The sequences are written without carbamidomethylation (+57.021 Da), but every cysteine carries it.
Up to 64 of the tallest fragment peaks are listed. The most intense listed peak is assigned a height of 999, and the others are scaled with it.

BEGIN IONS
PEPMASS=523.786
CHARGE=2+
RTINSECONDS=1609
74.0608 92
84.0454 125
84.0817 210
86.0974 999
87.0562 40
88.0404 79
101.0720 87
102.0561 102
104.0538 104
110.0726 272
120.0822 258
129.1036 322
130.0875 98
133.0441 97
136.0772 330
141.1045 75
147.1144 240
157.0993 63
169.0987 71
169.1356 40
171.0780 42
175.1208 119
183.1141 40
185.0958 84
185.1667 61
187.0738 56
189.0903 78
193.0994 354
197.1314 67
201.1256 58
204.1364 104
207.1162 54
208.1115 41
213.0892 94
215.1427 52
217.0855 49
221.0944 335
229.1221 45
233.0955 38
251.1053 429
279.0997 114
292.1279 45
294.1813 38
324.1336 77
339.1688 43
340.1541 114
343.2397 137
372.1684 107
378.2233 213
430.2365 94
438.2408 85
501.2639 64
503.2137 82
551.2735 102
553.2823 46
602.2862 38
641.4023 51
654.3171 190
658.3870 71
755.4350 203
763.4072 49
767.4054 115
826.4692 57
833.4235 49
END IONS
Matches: {"GYAPSDLPVK": "98%"}
Mods: none | Matched intensity: 46% | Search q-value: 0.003 | Taxon: Homo sapiens | Peptide ends: one end was not made by the enzyme | Order not shown by the fragments: G1-Y2, S5-L7, P8-V9
Matched peaks:
y1 +K 147.1144
y3 +PV 343.2397
y6 +SDL 658.3870
y7 +P 755.4350
y7^2 378.2233
y8 +A 826.4692
b2 +GY 221.0944
b3 +A 292.1279
y1-H2O 129.1036
y1-NH3 130.0875
a2 193.0994
immonium K-NH3 84.0817
immonium L/I 86.0974
immonium D 88.0404
immonium Y 136.0772

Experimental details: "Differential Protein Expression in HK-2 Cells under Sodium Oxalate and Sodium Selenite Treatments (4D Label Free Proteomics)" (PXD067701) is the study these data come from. Taxon: Homo sapiens. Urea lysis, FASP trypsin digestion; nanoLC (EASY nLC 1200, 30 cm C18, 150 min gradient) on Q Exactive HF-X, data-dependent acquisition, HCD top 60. Recorded for this sample: strain: HK-2; material: cells. Protease: trypsin. Precursor fragmentation: HCD.